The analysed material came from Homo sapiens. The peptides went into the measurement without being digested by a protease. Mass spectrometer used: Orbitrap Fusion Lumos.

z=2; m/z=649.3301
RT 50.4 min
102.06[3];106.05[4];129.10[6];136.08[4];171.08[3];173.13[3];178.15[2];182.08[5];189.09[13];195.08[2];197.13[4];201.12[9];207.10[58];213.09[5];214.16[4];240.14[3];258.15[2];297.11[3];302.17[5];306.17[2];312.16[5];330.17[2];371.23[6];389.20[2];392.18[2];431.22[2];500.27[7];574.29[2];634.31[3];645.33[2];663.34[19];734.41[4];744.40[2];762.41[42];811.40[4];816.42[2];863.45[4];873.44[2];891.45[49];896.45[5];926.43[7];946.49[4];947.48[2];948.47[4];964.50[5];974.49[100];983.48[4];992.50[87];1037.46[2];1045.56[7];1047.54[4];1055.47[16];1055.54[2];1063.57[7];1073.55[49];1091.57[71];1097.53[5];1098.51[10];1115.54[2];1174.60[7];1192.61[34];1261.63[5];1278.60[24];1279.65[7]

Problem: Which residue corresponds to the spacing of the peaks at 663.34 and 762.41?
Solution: The match is valine (V): gap 99.07, residue mass 99.07.

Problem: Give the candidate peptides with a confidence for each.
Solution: KEIEYVETVTS
Certainty: firm

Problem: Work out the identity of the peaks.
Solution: 106.05 y1, 207.10 y2, 306.17 y3, 258.15 b2, 371.23 b3, 500.27 b4, 663.34 b5, 762.41 b6, 891.45 b7, 992.50 b8, 1091.57 b9, 1192.61 b10, 189.09 y2-H2O, 389.20 y4-H2O, 240.14 b2-H2O, 645.33 b5-H2O, 744.40 b6-H2O, 873.44 b7-H2O, 974.49 b8-H2O, 1073.55 b9-H2O, 1174.60 b10-H2O, 734.41 a6, 863.45 a7, 964.50 a8, 1063.57 a9, 173.13 int(TV-CO), 201.12 int(TV), 302.17 int(TVT), 312.16 int(VET-H2O), 330.17 int(VET), 392.18 int(EYV), 431.22 int(ETVT), 102.06 E immonium, 136.08 Y immonium
Looks chimeric with: QLEDGRTLSDY, charge 2, m/z 648.81; its peaks: 182.08 y1, 297.11 y2, 811.40 y7, 926.43 y8, 1055.47 y9, 1115.54 b10